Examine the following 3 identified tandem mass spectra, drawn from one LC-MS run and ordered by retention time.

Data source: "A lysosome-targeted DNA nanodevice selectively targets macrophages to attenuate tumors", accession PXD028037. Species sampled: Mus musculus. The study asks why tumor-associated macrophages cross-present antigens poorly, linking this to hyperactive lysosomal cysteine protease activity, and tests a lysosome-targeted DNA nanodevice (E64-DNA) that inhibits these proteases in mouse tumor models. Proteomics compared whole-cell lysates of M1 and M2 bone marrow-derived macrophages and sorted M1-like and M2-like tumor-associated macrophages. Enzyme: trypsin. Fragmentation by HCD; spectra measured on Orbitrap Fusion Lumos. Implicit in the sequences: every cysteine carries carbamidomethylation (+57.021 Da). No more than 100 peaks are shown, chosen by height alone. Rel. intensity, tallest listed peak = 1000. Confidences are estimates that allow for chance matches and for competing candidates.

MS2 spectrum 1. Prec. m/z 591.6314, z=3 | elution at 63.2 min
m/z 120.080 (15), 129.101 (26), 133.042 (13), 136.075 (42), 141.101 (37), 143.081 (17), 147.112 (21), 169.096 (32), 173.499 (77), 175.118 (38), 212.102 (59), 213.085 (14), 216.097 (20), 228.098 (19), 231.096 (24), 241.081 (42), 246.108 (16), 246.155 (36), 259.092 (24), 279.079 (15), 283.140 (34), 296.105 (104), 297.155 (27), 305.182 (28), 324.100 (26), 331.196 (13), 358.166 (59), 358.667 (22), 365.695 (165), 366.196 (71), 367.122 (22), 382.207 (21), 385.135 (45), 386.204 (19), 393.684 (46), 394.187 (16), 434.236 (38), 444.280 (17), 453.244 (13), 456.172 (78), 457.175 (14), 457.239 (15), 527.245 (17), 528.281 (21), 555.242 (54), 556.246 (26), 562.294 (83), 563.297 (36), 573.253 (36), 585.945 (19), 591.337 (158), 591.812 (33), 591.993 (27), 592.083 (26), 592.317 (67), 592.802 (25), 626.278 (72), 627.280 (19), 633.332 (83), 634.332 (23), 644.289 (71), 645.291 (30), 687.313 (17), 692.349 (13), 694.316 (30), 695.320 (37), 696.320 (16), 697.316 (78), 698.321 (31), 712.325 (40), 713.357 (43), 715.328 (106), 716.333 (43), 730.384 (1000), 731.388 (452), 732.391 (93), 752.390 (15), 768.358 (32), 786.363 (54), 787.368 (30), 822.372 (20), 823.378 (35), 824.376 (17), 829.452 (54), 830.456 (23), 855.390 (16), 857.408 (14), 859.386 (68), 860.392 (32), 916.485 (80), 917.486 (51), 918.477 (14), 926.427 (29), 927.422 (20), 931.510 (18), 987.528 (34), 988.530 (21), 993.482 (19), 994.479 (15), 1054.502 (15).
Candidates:
1) EESGAVAAAASVPAQSTAR, 0.99
Explained peaks: y7 730.384, y7 13C 731.388, y7++ 365.695, b8 715.328, y7 13C2 732.391, y6 633.332, y5 562.294, y9 916.485, b5-H2O 456.172, b8-H2O 697.316, b7-H2O 626.278, y7++ 13C 366.196, b7 644.289, b9 786.363, b6-H2O 555.242, y8 829.452, y9 13C 917.486, b4-H2O 385.135, b8 13C 716.333, y7-NH3 713.357, b2-H2O 241.081, y4 434.236, y1 175.118, int. PA-CO 141.101, b6 573.253, y5 13C 563.297, y2 246.155, y10 987.528, b9-H2O 768.358, int. PA 169.096, b8-H2O 13C 698.321, b9 13C 787.368, b7 13C 645.291, b11-H2O 926.427, int. PAQ 297.155, b6-H2O 13C 556.246, a2 231.096, b2 259.092, y6 13C 634.332, y8 13C 830.456, y10 13C 988.530, int. QS 216.097, b7-H2O 13C 627.280, int. AA 143.081, b5-H2O 13C 457.175, b10 857.408

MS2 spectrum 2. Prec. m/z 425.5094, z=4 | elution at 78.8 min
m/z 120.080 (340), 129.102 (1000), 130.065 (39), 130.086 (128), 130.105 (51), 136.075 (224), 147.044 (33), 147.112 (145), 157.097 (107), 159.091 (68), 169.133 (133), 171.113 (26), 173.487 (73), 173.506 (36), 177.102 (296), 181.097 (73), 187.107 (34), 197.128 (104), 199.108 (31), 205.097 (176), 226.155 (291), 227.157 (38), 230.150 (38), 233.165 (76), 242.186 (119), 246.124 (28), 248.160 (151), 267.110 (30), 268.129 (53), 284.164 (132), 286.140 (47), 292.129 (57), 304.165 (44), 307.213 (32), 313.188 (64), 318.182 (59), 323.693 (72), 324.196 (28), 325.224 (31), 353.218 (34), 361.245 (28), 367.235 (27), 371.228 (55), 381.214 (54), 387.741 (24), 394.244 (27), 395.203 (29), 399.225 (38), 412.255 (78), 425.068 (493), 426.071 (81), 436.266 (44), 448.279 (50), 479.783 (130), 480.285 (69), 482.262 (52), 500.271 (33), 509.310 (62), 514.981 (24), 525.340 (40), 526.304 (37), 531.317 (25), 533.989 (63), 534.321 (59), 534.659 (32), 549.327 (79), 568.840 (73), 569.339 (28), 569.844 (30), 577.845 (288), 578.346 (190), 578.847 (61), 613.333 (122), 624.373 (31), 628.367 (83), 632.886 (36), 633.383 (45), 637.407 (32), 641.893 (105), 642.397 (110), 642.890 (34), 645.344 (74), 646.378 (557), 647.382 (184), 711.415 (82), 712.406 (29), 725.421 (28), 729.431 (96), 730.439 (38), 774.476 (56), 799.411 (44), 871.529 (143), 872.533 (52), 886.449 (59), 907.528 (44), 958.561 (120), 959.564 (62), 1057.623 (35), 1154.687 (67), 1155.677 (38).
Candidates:
1) VGFLKPVSPKPTSLTK, 0.99
Explained peaks: a2 129.102, y6 646.378, immonium F 120.080, int. GF-CO 177.102, int. KP 226.155, y11++ 577.845, y11++ 13C 578.346, y6 13C 647.382, int. GF 205.097, y2 248.160, y1 147.112, y8 871.529, int. PV-CO 169.133, int. PVS 284.164, y9++ 479.783, y1-NH3 130.086, y9 958.561, int. LK 242.186, b6 642.397, b2 157.097, y12++ 641.893, int. PV 197.128, y6-H2O 628.367, y5 549.327, int. KPVS 412.255, int. PT-H2O 181.097, y11-H2O++ 568.840, y6++ 323.693, y9++ 13C 480.285, y11 1154.687, b6-NH3++ 313.188, y15+++ 533.989, int. PVSPK 509.310, y9 13C 959.564, y11++ 13C2 578.847, y15+++ 13C 534.321, int. GFL 318.182, y7 774.476, int. PVSP 381.214, int. PTS-H2O 268.129, y8 13C 872.533, a2 13C 130.105, y4 448.279, int. PTS 286.140, y12-NH3++ 633.383, b3 304.165, y8++ 436.266, y2-H2O 230.150, int. PTSL 399.225, int. KP 13C 227.157, y12-H2O++ 632.886, y10 1057.623, y10+++ 353.218, int. VS 187.107, int. PTSLT 500.271, y15+++ 13C2 534.659, int. PT 199.108, int. KPV 325.224, int. PKPTSL 624.373, y11-H2O++ 13C2 569.844, y6++ 13C 324.196, y3 361.245, y11-H2O++ 13C 569.339, int. PT-CO 171.113, y5-H2O 531.317, y7++ 387.741, y14+++ 514.981
Likely interfering peptide: YQVSWSLEHK (3+, m/z 426.22): b2 292.129, y4 526.304, y5 613.333, y6 799.411, y7 886.449

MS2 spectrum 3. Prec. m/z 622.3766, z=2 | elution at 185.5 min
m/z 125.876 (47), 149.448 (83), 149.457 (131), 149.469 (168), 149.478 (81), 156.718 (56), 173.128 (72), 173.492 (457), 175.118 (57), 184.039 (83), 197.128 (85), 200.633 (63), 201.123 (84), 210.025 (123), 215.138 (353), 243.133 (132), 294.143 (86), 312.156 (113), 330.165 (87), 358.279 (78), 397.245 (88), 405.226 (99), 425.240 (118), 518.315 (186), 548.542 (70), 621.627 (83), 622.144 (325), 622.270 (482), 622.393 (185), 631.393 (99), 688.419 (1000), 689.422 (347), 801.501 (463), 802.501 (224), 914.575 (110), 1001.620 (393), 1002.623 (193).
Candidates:
1) ELSLLGLLVMR, 0.99
Explained peaks: y6 688.419, y7 801.501, y9 1001.620, a2 215.138, y6 13C 689.422, y7 13C 802.501, y9 13C 1002.623, y4 518.315, b2 243.133, b4-H2O 425.240, b3-H2O 312.156, y8 914.575, y3 405.226, y5 631.393, b3 330.165, int. LS 201.123, int. LS-CO 173.128, y1 175.118